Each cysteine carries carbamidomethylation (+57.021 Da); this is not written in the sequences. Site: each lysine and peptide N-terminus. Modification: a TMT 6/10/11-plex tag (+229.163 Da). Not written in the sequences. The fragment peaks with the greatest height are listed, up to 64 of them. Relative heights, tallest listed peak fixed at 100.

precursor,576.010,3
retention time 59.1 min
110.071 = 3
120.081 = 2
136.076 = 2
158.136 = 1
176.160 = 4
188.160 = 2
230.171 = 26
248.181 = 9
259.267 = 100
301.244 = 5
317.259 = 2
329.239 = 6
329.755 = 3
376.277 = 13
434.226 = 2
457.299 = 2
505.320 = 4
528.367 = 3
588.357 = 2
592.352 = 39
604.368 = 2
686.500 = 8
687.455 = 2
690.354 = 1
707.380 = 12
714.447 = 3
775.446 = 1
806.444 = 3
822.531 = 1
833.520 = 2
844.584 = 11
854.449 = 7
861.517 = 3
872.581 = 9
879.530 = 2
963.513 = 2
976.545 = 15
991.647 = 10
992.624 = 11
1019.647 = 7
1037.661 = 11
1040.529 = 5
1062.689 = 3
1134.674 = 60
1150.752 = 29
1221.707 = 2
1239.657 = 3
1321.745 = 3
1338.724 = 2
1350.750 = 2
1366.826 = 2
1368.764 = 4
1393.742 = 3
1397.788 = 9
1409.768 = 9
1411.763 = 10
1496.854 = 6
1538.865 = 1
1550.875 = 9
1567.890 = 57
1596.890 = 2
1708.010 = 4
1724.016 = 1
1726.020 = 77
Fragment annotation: 1726.020 precursor, 1134.674 b5, 592.352 y3, 230.171 cleaved tag, 376.277 y1, 707.380 y4, 844.584 a3, 991.647 a4, 872.581 b3, 1397.788 y7, 686.500 b2, 1019.647 b4, 854.449 y5, 329.239 b1, 1040.529 y6, 301.244 a1, 505.320 y2, 806.444 internal KWFN(deam), 1350.750 b7, 120.081 Imm-F, 1221.707 b6, 690.354 y4-NH3
Assignment: VKWFN(deam)SEK [near certain, 99%]
Modifications: deamidation on N5
Chemical formula: C73[13C]12H131N14[15N]3O20
Intensity explained: 49%
Bonds covered: 7 of 7
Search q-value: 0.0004
Protein match: Cold shock protein CspB (cspB, P32081)
Taxon: Bacillus subtilis

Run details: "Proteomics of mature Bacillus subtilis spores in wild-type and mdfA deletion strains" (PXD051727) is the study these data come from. Source organism: Bacillus subtilis PY79. Recorded for this sample: strain: PY79; material: mature spores; extract: high pH reversed-phase peptide fraction; fraction: 7. Protease: trypsin. Instrument used: Orbitrap Fusion.